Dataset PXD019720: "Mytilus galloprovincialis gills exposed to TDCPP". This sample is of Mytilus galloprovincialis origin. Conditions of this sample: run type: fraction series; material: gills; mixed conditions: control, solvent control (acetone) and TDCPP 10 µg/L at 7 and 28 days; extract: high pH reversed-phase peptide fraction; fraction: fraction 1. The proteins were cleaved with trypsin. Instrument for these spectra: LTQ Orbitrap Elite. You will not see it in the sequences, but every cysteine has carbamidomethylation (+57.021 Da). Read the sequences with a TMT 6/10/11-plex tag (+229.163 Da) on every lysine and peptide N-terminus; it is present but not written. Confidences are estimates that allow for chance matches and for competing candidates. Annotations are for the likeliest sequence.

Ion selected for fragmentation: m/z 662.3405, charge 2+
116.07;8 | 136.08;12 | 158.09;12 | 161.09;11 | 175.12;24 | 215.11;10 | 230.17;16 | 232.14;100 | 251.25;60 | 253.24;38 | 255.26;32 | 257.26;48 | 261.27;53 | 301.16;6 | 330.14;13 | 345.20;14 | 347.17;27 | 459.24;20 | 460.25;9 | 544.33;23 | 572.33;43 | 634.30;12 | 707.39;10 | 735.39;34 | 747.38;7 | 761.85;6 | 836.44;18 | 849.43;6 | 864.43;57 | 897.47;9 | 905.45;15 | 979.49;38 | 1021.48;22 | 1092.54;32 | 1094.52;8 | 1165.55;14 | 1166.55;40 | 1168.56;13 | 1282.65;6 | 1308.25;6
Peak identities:
- y2, 232.14
- b6, 864.43
- b4, 572.33
- y9, 979.49
- b5, 735.39
- b8, 1092.54
- y3, 347.17
- y1, 175.12
- a4, 544.33
- b3, 459.24
- a6, 836.44
- tag ion, 230.17
- b1, 345.20
- y3-NH3, 330.14
- immonium Y, 136.08
- y1-NH3, 158.09
- y2-NH3, 215.11
- a5, 707.39
- y4, 460.25
Peptide candidates:
- DGGLYELN[+0.9840]GR, confident
Modifications: deamidation on N8
Molecular formula: C54[13C]4H91N14[15N]O20
Theoretical neutral mass: 1322.6669 Da
Mass error: -0.4 ppm
Explained intensity: 55%
Bond coverage: 8 of 9
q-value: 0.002
From protein: ubiquitinyl hydrolase 1 (MGAL_10B076172, A0A8B6BPP0)
Neutral mass: 1322.666 Da
Residues whose order the peaks leave open: none